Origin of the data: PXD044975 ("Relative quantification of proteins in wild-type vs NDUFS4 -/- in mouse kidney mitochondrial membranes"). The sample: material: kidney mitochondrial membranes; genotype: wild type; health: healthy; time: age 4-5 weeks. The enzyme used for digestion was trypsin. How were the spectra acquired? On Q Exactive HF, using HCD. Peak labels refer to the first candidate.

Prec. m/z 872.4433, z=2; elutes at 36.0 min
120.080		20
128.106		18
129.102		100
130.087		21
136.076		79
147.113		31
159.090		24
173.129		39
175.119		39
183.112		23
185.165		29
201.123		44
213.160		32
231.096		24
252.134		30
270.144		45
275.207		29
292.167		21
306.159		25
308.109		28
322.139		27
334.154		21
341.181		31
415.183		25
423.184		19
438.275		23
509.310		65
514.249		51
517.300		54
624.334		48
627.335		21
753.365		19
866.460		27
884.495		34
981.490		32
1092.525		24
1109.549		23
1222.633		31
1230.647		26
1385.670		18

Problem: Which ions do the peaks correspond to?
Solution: 129.102 -> y1-H2O, 130.087 -> y1-NH3, 136.076 -> imm Y, 147.113 -> y1, 173.129 -> a2, 183.112 -> b2-H2O, 201.123 -> b2, 270.144 -> b3-H2O, 275.207 -> y2, 292.167 -> int YK, 322.139 -> int SAY, 341.181 -> b4-H2O, 438.275 -> y3, 509.310 -> y4, 624.334 -> y5, 866.460 -> y7, 981.490 -> y8, 1092.525 -> y9-NH3, 1109.549 -> y9, 1222.633 -> y10

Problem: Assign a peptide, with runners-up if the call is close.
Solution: VTSAYLQDIEN[Deamidated]AYKK (prob. 0.99)

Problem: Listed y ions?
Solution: y1, y2, y3, y4, y5, y7, y8, y9 and y10.